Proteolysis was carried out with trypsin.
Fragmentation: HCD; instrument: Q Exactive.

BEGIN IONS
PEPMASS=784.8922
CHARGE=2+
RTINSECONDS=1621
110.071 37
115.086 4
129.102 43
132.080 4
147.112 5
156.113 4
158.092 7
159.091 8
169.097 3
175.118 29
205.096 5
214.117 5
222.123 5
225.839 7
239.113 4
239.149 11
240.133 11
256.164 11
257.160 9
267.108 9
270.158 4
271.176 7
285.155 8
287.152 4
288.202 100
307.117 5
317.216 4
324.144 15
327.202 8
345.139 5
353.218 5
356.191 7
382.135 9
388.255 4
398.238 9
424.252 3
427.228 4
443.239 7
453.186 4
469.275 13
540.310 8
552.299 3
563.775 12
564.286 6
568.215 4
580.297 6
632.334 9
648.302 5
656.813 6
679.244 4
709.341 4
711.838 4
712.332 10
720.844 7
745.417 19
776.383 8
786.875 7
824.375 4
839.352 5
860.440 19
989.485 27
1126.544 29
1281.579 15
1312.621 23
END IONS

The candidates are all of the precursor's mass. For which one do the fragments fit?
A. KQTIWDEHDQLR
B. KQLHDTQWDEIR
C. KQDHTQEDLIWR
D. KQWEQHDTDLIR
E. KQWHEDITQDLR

Pick E, KQWHEDITQDLR. Matches (b and y ions) = 7 for A, 7 for B, 5 for C, 10 for D and 16 for E.

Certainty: very high
Peak labels: {"175.118": "y1", "288.202": "y2", "632.334": "y5", "745.417": "y6", "860.440": "y7", "989.485": "y8", "1126.544": "y9", "563.775": "y9²⁺", "1312.621": "y10", "656.813": "y10²⁺", "720.844": "y11²⁺", "257.160": "b2", "443.239": "b3", "580.297": "b4", "709.341": "b5", "1281.579": "b10", "158.092": "y1-NH3", "271.176": "y2-NH3", "648.302": "y10-NH3²⁺", "711.838": "y11-H2O²⁺", "712.332": "y11-NH3²⁺", "239.149": "b2-H2O", "240.133": "b2-NH3", "552.299": "a4", "776.383": "prec-NH3²⁺", "239.113": "internal-HE-CO", "267.108": "internal-HE", "324.144": "internal-WH", "345.139": "internal-TQD", "382.135": "internal-HED", "453.186": "internal-WHE", "568.215": "internal-WHED", "110.071": "immonium H", "159.091": "immonium W"}